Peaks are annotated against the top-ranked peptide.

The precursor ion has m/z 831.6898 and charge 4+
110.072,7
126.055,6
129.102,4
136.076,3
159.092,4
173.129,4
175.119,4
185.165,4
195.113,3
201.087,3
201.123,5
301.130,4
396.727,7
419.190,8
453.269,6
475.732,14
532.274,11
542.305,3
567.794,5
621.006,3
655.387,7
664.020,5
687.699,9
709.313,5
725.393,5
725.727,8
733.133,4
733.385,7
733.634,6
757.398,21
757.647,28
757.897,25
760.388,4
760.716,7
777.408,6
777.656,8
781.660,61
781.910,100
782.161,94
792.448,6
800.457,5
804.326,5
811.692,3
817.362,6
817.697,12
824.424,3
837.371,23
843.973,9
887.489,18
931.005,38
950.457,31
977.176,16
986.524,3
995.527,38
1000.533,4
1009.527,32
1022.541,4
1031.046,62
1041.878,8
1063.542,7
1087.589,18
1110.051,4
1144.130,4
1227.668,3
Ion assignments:
mz,ion
542.305,y5
655.387,y6 +L
792.448,y7 +H
396.727,y7 2+
453.269,y8 2+ +L
800.457,y14 2+
843.973,y15 2+ +S
887.489,y16 2+ +S
931.005,y17 2+ +S
621.006,y17 3+
995.527,y18 2+ +E
664.020,y18 3+
1031.046,y19 2+ +A
687.699,y19 3+
1087.589,y20 2+ +L
725.393,y20 3+
1144.130,y21 2+ +L
977.176,y27 3+
1009.527,y28 3+ +P
757.398,y28 4+
1041.878,y29 3+ +P
781.660,y29 4+
201.123,b2 +LS
986.524,y18-H2O 2+
1022.541,y19-NH3 2+
173.129,a2
110.072,imm H
725.727,y20 3+ 13C
757.647,y28 4+ 13C
757.897,y28 4+ 13C2
781.910,y29 4+ 13C
782.161,y29 4+ 13C2
Likeliest peptide: LSPPPSQSDQLLAESSSARPQLELHLRPQAA [confident]
Modified residues: none
Formula: C143H235N43O48
Theoretical neutral mass: 3322.7270 Da
Precursor error: +0.9 ppm
Explained intensity: 75%
Cleavages seen: 15 of 30
Species: Homo sapiens
Neutral mass: 3322.730 Da
Order not shown by the fragments: L1-S2, P5-Q10, A18-E23, R27-A31

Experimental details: The sample was sourced from Homo sapiens. Experimental condition: material: bladder tissue; method: LC-MS/MS, Q Exactive HF. Tandem mass spectra were obtained by HCD.